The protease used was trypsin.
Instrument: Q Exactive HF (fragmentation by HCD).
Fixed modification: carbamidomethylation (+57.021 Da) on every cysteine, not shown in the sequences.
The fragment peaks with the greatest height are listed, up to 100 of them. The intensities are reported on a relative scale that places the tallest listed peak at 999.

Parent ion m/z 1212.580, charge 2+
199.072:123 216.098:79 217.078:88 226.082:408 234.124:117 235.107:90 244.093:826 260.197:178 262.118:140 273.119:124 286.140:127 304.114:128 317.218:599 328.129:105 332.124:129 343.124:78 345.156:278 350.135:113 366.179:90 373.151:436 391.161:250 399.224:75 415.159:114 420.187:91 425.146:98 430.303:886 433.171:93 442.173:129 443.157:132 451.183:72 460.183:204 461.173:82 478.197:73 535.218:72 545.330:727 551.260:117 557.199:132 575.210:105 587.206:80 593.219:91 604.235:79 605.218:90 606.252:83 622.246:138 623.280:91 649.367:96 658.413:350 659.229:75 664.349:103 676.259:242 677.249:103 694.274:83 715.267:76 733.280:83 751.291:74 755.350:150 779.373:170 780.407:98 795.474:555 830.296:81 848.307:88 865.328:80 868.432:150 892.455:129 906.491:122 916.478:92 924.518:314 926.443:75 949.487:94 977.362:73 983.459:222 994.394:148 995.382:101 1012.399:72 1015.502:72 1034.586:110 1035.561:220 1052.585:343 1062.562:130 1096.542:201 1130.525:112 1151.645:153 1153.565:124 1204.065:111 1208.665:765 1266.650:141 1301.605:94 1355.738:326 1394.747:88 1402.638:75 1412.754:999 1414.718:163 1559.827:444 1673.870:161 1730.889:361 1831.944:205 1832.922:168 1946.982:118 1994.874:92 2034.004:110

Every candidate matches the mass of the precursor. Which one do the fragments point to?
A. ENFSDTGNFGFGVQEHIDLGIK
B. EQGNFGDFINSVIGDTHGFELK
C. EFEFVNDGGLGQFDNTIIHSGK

Candidate A, ENFSDTGNFGFGVQEHIDLGIK. The b and y ion matches total 29 for A, 1 for B and 0 for C.

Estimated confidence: confident
Labelled peaks:
1412.754: y(13)
430.303: y(4)
244.093: b(2)
1208.665: y(11)
545.330: y(5)
317.218: y(3)
795.474: y(7)
1559.827: y(14)
373.151: b(3)-H2O
226.082: b(2)-H2O
1730.889: y(16)
658.413: y(6)
1052.585: y(9)
1355.738: y(12)
924.518: y(8)
391.161: b(3)
676.259: b(6)-H2O
1035.561: y(9)-NH3
1831.944: y(17)
460.183: b(4)-H2O
260.197: y(2)
1673.870: y(15)
1151.645: y(10)
994.394: b(9)-H2O
262.118: NF internal
332.124: FSD-H2O internal
304.114: SDT internal
286.140: DLG internal
273.119: TGN internal
1946.982: y(18)
234.124: NF-CO internal
350.135: FSD internal
1130.525: b(21)-H2O²⁺
1204.065: precursor-NH3²⁺
2034.004: y(19)
575.210: b(5)-H2O
677.249: b(6)-NH3
995.382: b(9)-NH3
780.407: y(14)²⁺
916.478: y(17)²⁺
1994.874: b(18)
420.187: TGNF internal
593.219: b(5)
366.179: HID internal
235.107: FS internal
1394.747: y(13)-H2O
848.307: b(8)-NH3
694.274: b(6)
733.280: b(7)-H2O
461.173: b(4)-NH3
865.328: b(8)
216.098: a(2)
399.224: IDLG internal
751.291: b(7)
478.197: b(4)
1012.399: b(9)
451.183: FSDT internal